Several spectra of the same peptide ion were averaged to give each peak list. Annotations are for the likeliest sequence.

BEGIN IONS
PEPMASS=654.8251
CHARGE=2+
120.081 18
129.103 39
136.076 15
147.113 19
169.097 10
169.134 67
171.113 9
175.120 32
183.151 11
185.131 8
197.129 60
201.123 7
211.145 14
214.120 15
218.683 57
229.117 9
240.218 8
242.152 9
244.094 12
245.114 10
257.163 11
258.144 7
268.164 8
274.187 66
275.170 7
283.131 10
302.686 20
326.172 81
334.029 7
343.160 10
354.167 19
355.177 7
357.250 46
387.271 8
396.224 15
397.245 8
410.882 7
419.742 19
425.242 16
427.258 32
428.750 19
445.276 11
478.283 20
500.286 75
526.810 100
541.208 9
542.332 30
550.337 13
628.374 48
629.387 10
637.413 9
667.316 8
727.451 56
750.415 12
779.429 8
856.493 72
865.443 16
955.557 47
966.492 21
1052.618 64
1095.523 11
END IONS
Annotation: 175.120 y1+ | 274.187 y2+ | 387.271 y3+ | 550.337 y4+ | 750.415 y6+ | 865.443 y7+ | 966.492 y8+ | 1095.523 y9+ | 214.120 b2+ | 343.160 b3+ | 257.163 y2-NH3+ | 136.076 immonium Y
Possible sequences:
#1 VNETN[+0.9840]AEYLVR (secure)
Monoisotopic mass: 1307.6357 Da; Cleavages seen: 8 of 10; From protein: Uncharacterized protein YfdS (yfdS, P76515); Residues: 23-33; Protein's organism: Escherichia coli

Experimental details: The sample was obtained from Escherichia coli. Peptide fragmentation: HCD.